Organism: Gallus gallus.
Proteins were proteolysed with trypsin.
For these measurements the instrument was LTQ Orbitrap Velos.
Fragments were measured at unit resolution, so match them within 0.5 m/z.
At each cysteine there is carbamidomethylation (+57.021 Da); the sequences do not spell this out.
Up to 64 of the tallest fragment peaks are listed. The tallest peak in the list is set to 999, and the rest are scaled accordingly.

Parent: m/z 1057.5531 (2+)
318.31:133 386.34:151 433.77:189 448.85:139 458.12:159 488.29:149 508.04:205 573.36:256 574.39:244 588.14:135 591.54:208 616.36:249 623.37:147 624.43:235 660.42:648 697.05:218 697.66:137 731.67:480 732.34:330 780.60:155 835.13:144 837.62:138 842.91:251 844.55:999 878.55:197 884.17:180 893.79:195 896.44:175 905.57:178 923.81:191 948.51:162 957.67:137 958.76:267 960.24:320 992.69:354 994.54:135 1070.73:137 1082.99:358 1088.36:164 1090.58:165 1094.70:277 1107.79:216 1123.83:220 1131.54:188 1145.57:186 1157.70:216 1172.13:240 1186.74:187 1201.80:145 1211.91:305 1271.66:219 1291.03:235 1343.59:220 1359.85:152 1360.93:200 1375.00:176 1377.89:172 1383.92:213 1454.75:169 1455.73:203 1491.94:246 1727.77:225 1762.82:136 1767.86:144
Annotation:
573.36	y5
660.42	y6
731.67	y7
844.55	y8
957.67	y9
1070.73	y10
1359.85	y13
884.17	y16^2
1157.70	b10
1383.92	b12
1454.75	b13
Top candidate: LYAPFYSSDIIIASPLGMR (confident)
Modified residues: none | Molecular formula: C99H152N22O27S | Calculated monoisotopic mass: 2113.0918 Da | Explained intensity: 25% | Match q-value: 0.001